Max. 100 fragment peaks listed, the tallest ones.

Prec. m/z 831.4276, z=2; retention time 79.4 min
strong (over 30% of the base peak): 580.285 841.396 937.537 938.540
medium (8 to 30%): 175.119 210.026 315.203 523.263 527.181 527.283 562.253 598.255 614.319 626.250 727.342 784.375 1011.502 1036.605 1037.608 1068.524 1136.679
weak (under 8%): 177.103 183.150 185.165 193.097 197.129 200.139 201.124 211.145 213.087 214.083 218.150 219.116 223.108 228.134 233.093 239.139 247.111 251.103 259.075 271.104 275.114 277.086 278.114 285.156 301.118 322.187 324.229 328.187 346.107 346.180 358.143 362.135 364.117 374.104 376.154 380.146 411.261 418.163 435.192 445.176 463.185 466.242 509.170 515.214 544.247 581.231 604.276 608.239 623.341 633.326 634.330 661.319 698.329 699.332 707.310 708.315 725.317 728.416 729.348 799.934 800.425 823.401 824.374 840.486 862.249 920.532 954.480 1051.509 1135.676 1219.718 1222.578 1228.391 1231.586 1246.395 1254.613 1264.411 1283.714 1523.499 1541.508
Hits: {"YSEM[+15.9949]VVPILSPDPAK": "confident"}
Modified residues: oxidation on M4 | Molecular formula: C75H120N16O24S | Calculated monoisotopic mass: 1660.8382 Da | Error: +1.5 ppm | Explained intensity: 34% | Bonds covered: 10 of 14 | Protein: Cytochrome f (petA, P23577) | Residues: 154-168 | Order not shown by the fragments: Y1-S2, P11-D12, A14-K15
Peaks accounted for: y2-H2O = 200.14, y2-NH3 = 201.12, y2 = 218.15, a2 = 223.11, b2-H2O = 233.09, b2 = 251.10, y3 = 315.20, internal PIL = 324.23, internal SEM[+15.9949]-H2O = 346.11, internal M[+15.9949]VV = 346.18, internal EM[+15.9949]V-H2O = 358.14, b3-H2O = 362.14, internal SEM[+15.9949] = 364.12, internal EM[+15.9949]V = 376.15, b3 = 380.15, internal PILS = 411.26, b4-CH4SO = 463.19, b4-H2O = 509.17, b4 = 527.18, y5 = 527.28, b5-CH4SO = 562.25, a5 = 598.26, b5-H2O = 608.24, y6 = 614.32, internal PILSPD = 623.34, b5 = 626.25, b6-CH4SO = 661.32, b6-H2O = 707.31, b6 = 725.32, y8 = 840.49, y9 = 937.54, y10 = 1036.61, y11 = 1135.68

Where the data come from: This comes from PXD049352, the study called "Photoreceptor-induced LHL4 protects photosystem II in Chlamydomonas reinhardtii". Sample organism: Chlamydomonas reinhardtii. Proteins were proteolysed with trypsin. MS/MS acquired on Orbitrap Exploris 480.